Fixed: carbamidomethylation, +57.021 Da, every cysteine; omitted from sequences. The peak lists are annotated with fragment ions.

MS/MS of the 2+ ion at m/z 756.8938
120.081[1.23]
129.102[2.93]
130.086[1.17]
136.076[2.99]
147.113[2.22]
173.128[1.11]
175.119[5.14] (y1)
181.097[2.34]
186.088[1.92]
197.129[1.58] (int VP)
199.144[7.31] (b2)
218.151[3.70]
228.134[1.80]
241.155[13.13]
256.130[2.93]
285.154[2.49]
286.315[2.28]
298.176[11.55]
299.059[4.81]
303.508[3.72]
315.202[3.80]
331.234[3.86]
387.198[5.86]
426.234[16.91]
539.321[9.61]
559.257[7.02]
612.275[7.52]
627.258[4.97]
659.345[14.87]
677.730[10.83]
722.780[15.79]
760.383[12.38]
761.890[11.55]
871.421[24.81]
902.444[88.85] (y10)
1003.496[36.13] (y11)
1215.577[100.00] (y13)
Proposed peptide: VVVPDTPAGAMSAAAR (confidence 0.90)
Theoretical neutral mass: 1511.7766 Da
Precursor error: -2.4 ppm
Bonds covered: 5 of 15

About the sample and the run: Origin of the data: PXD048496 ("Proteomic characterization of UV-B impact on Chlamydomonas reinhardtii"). The sample was sourced from Chlamydomonas reinhardtii. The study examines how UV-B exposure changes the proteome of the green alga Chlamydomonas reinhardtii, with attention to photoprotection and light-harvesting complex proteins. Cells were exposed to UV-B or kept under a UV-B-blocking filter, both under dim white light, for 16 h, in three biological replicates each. Cells disrupted with glass beads; membrane-enriched pellet solubilized in SDS/Laemmli, stacked in NuPAGE gel, in-gel trypsin digestion; nanoLC-MS/MS on a C18 column with 120-min gradient, Q Exactive HF, label-free. Recorded for this sample: material: cells, membrane-enriched pellet; treatment: UV-B; time: 16 h; medium: High Salt Medium. Proteins were proteolysed with trypsin. Spectrometer: Q Exactive HF.